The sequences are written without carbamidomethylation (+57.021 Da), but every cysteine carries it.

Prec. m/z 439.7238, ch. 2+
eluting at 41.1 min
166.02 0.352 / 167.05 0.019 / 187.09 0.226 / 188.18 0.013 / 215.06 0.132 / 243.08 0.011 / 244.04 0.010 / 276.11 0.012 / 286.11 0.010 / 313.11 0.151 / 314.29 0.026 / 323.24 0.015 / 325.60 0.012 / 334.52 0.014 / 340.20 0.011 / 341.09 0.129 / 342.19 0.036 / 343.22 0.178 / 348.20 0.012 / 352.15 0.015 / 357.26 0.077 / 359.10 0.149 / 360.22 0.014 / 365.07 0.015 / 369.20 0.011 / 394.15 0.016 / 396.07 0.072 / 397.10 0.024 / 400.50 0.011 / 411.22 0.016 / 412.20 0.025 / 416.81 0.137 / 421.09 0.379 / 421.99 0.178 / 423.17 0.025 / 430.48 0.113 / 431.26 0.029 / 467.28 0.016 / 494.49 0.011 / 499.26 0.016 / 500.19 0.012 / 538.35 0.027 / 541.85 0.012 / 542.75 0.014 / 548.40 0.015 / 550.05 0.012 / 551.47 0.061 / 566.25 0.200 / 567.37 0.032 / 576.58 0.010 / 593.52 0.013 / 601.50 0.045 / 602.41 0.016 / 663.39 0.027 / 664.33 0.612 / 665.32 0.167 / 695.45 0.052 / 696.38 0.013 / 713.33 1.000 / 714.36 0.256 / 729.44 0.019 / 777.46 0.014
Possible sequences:
  TIDHVFF - 0.95
Modified residues: none
Formula: C43H59N9O11
Calculated monoisotopic mass: 877.4334 Da
Intensity explained: 64%
Backbone bonds with an ion: 4 of 6
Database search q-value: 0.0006
Protein: Fructosamine deglycase FrlB (frlB, O32157)
Position in protein: 23-29
Species: Bacillus subtilis
Observed mass: 877.433 Da
Fragment annotation: 713.33: b6; 664.33: y5; 166.02: y1; 714.36: b6 isotope; 187.09: a2; 566.25: b5; 665.32: y5 isotope; 313.11: y2; 215.06: b2; 430.48: p-H2O(2+); 357.26: b6(2+); 695.45: b6-H2O; 567.37: b5 isotope; 538.35: a5; 412.20: y3; 696.38: b6-H2O isotope

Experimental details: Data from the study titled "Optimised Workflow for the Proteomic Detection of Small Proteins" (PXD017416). Sample: Bacillus subtilis subsp. subtilis str. 168. Sample conditions: strain: 168 trp+; material: cells (intracellular proteins); extract: Lys-C digest; method: LTQ Orbitrap Elite, CID. Fragmentation mode: CID. Fragment tolerance: 0.5 m/z.